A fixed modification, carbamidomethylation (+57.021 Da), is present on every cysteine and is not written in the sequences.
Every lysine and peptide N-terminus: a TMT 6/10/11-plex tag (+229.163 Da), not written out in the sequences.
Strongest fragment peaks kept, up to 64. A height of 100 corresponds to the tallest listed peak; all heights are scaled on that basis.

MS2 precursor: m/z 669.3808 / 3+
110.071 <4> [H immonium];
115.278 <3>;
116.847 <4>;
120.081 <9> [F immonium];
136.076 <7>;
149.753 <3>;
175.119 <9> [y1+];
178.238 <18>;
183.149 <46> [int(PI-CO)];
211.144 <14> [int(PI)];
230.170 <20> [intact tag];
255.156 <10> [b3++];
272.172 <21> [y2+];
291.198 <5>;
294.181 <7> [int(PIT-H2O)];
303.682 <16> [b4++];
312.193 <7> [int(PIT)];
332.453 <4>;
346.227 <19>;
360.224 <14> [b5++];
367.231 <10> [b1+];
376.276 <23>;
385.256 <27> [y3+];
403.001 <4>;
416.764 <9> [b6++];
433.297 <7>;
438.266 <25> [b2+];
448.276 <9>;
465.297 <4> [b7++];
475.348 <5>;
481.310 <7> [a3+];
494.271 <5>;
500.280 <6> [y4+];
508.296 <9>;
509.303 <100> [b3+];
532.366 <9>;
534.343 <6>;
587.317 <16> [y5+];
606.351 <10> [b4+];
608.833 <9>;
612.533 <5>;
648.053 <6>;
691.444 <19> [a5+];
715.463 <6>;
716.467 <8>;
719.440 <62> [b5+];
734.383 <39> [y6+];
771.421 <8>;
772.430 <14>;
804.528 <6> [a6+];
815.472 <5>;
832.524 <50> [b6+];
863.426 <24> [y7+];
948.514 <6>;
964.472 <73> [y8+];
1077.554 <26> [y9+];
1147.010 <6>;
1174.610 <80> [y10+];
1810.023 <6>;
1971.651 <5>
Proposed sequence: HAAPILPITEFSDIPR
Confidence in the match: 99%
Modifications: only the fixed ones
Monoisotopic mass: 2005.1200 Da
Taxon: Felis catus
Measured neutral mass: 2005.121 Da
Order not fixed by the main ion series: none

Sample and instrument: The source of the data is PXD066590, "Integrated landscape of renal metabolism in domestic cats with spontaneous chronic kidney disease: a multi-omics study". The sample analysed here came from Felis catus. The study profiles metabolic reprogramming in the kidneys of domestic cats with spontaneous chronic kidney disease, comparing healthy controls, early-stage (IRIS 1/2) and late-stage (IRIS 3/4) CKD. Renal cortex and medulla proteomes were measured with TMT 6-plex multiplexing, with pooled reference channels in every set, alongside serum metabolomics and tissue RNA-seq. Sample details: material: kidney medulla. Digestion: trypsin. Mass spectrometer: Orbitrap Fusion Lumos.